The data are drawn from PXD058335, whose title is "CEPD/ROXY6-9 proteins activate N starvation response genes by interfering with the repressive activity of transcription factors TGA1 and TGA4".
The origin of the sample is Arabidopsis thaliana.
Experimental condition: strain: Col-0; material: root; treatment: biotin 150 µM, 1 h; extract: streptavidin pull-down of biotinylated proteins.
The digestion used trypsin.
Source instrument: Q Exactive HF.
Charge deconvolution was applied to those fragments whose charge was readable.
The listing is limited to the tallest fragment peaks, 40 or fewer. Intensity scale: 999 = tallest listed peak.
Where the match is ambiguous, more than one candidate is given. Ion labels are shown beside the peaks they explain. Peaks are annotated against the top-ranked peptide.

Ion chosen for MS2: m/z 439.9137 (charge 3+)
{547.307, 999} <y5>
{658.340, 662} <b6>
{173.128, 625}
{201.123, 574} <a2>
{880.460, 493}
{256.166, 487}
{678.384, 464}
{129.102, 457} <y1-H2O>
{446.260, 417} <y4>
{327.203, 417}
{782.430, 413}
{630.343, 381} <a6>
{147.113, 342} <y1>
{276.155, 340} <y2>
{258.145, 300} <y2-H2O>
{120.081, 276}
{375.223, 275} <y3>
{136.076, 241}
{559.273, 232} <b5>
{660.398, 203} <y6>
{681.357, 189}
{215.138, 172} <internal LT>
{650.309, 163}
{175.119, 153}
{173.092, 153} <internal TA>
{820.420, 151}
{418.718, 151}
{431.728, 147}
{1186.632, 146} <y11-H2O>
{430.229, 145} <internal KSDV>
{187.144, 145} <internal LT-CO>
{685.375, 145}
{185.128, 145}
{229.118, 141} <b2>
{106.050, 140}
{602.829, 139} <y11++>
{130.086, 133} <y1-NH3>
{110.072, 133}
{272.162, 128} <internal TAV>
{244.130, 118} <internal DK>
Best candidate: IDKSDVLTAVEK 99%
Modified residues: none
Theoretical neutral mass: 1316.7187 Da
Mass error: +0.4 ppm
Explained intensity: 57%
Bond coverage: 9 of 11
Precursor neutral mass: 1316.719 Da
Residues the ladder does not order: K3-D5